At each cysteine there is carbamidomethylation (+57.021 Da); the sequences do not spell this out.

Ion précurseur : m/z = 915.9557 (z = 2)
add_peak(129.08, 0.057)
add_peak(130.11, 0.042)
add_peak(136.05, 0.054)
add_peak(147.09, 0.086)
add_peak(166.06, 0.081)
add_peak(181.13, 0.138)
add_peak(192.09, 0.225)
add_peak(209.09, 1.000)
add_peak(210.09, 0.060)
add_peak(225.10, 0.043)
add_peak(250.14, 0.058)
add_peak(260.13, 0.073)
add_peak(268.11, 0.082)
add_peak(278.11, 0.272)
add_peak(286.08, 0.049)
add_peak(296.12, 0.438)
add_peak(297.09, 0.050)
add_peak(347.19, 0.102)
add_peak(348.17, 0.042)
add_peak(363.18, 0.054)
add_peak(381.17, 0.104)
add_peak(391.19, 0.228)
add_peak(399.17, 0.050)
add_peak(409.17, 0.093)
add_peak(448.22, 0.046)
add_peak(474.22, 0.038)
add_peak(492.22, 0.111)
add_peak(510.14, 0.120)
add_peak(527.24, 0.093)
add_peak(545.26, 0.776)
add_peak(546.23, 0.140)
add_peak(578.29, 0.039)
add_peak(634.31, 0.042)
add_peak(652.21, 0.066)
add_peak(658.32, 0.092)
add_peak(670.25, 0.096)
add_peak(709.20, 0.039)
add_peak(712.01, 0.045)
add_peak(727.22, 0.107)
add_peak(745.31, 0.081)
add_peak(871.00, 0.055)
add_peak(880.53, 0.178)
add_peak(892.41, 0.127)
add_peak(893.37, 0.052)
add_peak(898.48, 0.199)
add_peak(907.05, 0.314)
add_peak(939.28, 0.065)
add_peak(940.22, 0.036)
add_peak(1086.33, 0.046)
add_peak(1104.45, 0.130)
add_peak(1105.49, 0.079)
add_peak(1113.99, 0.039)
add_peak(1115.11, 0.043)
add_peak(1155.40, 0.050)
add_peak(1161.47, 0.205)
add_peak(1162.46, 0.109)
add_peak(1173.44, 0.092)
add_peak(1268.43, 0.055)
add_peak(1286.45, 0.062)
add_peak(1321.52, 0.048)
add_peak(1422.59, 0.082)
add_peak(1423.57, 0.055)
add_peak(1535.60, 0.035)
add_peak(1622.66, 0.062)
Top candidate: AHSITCGPDFSLPTSIK - confident
Modified residues: only the fixed ones | Formula: C80H127N21O26S | Calculated monoisotopic mass: 1829.8982 Da | Precursor error: -0.7 ppm | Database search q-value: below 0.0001 | Protein: Protein asunder (Asun, Q9VEX5) | Position in protein: 300-316 | Taxon: Drosophila melanogaster | Observed mass: 1829.897 Da
Annotated peaks:
y1: 147.09
y2: 260.13
y3: 347.19
y4: 448.22
y5: 545.26
y6: 658.32
y7: 745.31
y8: 892.41
y10: 1104.45
y11: 1161.47
y12: 1321.52
y13: 1422.59
y13++: 712.01
y14: 1535.60
y15: 1622.66
y16++: 880.53
b2: 209.09
b3: 296.12
b4: 409.17
b5: 510.14
b6: 670.25
b7: 727.22
b9: 939.28
b10: 1086.33
b11: 1173.44
b12: 1286.45
y1-H2O: 129.08
y5-H2O: 527.24
b3-H2O: 278.11
b4-H2O: 391.19
b5-H2O: 492.22
b6-H2O: 652.21
b7-H2O: 709.20
b11-H2O: 1155.40
b12-H2O: 1268.43
a2: 181.13
a3: 268.11
a4: 381.17
precursor-H2O++: 907.05
y5 M+1: 546.23
y8 M+1: 893.37
b9 M+1: 940.22
y10 M+1: 1105.49
y11 M+1: 1162.46
y13 M+1: 1423.57

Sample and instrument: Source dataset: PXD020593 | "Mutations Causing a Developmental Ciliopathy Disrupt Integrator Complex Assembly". Species in the dataset: Drosophila melanogaster and Homo sapiens. Recorded for this sample: strain: S2. Cleaved with trypsin. Which instrument? Orbitrap Fusion. Fragment m/z values are accurate only to about 0.5.